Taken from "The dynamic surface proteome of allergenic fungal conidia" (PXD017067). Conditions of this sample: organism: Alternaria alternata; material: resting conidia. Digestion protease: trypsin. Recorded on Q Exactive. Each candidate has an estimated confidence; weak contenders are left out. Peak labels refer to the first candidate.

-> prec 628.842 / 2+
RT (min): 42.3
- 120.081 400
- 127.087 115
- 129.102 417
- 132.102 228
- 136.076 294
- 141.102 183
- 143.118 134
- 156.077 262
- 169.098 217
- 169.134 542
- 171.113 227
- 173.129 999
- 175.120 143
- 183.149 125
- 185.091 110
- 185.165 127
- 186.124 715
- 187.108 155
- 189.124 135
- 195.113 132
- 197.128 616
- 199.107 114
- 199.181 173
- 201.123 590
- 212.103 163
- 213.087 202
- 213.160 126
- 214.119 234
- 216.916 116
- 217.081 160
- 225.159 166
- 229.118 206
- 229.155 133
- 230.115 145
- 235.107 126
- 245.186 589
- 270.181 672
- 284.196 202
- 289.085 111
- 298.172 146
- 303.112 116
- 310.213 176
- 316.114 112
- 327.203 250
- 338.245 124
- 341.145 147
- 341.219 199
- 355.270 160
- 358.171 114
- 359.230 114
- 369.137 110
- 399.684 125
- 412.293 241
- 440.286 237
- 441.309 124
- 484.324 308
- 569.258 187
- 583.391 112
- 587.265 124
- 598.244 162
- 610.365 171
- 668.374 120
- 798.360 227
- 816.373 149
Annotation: y1 132.102; a2 173.129; b2 201.123; y2 245.186; internal PVL 310.213; internal EEG 316.114; internal GAQT 358.171; y4 441.309; b6-H2O 569.258; b6 587.265; b8-H2O 798.360; b8 816.373
ID: TVEEGAQTPVLL
Certainty: 0.70
Neutral mass: 1255.669 Da